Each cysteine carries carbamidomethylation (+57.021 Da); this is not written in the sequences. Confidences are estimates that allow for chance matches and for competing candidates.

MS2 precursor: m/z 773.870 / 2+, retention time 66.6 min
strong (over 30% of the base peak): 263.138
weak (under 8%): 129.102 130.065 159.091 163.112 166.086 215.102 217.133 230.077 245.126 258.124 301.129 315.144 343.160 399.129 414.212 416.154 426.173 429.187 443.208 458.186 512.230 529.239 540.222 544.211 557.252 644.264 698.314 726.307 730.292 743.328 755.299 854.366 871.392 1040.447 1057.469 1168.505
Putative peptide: VDIDNWQWAGVPF
Probability: 99%
Formula: C74H99N17O20
Calculated monoisotopic mass: 1545.7252 Da
Intensity explained: 87%
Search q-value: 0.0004
Peptide ends: one end was not made by the enzyme
Order not fixed by the main ion series: V1-D2, I3-D4, A9-V11
Fragment annotation:
m/z 159.091: imm W
m/z 166.086: y1
m/z 215.102: b2
m/z 230.077: internal-DN
m/z 245.126: y2-H2O
m/z 258.124: internal-WA
m/z 263.138: y2
m/z 301.129: internal-NW
m/z 315.144: internal-WQ
m/z 343.160: internal-IDN
m/z 414.212: internal-WAGV
m/z 416.154: internal-DNW
m/z 429.187: internal-NWQ
m/z 443.208: b4
m/z 458.186: internal-DIDN
m/z 529.239: internal-IDNW
m/z 540.222: b5-NH3
m/z 544.211: internal-DNWQ
m/z 557.252: b5
m/z 726.307: b6-NH3
m/z 743.328: b6
m/z 854.366: b7-NH3
m/z 871.392: b7
m/z 1040.447: b8-NH3
m/z 1057.469: b8
m/z 1168.505: b10-NH3

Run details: Digestion: trypsin. Instrument and fragmentation method: Q Exactive, HCD.